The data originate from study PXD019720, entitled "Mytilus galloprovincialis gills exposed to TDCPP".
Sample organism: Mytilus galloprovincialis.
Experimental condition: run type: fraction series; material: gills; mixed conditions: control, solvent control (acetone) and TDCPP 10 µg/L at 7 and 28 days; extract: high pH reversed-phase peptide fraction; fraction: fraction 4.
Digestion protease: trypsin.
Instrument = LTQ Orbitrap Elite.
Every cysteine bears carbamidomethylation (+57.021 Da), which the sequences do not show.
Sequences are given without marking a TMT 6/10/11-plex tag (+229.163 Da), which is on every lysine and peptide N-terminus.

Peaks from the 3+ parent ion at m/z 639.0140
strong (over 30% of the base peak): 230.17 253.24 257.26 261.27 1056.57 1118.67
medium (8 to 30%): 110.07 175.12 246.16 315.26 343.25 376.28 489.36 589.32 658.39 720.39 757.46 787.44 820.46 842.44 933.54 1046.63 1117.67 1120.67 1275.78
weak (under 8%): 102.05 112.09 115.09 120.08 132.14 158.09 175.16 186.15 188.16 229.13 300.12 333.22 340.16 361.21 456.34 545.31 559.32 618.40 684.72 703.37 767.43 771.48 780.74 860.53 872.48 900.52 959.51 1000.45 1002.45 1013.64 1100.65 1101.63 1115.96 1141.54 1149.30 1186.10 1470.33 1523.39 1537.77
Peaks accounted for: 175.12 [y1], 246.16 [y2], 559.32 [y5], 658.39 [y6], 757.46 [y7], 872.48 [y8], 959.51 [y9], 1056.57 [y10], 361.21 [b1], 589.32 [b3], 703.37 [b5], 158.09 [y1-17], 229.13 [y2-17], 842.44 [b6-17], 1141.54 [b9-17], 333.22 [a1], 300.12 [internal PSD], 102.05 [imm. E], 112.09 [imm. R-17], 230.17 [cleaved tag]
Matches:
* MLDGGRPSDVVALEAR 99%
Calculated mass: 1914.0196 Da
Error: +0.3 ppm
Intensity explained: 31%
Backbone bonds with an ion: 11 of 15
Neutral mass: 1914.020 Da
Residues whose order the peaks leave open: L2-D3, A12-E14